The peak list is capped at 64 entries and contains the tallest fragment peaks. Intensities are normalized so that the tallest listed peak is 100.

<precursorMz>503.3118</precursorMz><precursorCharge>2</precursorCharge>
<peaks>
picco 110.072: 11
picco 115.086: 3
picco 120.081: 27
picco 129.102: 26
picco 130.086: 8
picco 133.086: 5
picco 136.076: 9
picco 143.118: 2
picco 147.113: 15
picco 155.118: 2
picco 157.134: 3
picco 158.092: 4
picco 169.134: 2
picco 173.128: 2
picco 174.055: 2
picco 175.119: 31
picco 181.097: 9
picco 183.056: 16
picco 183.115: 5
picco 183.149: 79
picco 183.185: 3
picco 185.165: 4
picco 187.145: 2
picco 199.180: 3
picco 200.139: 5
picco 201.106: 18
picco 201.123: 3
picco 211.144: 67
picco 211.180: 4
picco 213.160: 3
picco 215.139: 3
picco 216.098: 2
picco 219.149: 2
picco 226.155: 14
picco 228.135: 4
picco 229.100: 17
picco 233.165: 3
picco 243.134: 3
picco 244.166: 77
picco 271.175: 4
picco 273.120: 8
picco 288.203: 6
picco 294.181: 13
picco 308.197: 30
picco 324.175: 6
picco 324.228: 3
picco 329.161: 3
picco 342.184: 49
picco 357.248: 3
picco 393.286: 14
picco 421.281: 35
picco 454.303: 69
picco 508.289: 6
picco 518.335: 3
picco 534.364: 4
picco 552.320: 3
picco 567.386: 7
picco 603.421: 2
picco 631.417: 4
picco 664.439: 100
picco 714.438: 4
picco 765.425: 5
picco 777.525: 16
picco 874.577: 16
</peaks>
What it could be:
- MPLPLPLPK, probability 99%
Modifications: none
Chemical formula: C49H84N10O10S
Theoretical neutral mass: 1004.6093 Da
Precursor mass error: -0.2 ppm
Share of listed intensity explained: 73%
Bond coverage: 8 of 8
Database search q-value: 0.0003
Measured neutral mass: 1004.609 Da
Order not fixed by the main ion series: none
Peak annotations: 147.113 = y1 | 244.166 = y2 | 357.248 = y3 | 454.303 = y4 | 567.386 = y5 | 664.439 = y6 | 777.525 = y7 | 874.577 = y8 | 229.100 = b2 | 342.184 = b3 | 552.320 = b5 | 129.102 = y1-H2O | 130.086 = y1-NH3 | 226.155 = y2-H2O | 324.175 = b3-H2O | 201.106 = a2 | 183.149 = internal PL-CO | 211.144 = internal PL | 308.197 = internal PLP | 324.228 = internal LPL | 421.281 = internal PLPL | 518.335 = internal PLPLP | 631.417 = internal PLPLPL

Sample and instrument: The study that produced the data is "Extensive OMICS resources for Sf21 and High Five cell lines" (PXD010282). Organisms in this study: Spodoptera frugiperda and Trichoplusia ni. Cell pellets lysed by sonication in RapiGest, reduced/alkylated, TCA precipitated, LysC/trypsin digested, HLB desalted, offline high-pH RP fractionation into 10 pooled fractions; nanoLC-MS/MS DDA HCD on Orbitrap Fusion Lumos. Sample conditions: strain: Sf21; material: cells; extract: tryptic peptides, high pH reversed-phase prefractionated; method: MaxQuant Andromeda peak list, HCD FTMS. The proteins had been digested by trypsin. Fragment peaks have been charge-reduced to 1+ wherever their charge could be determined.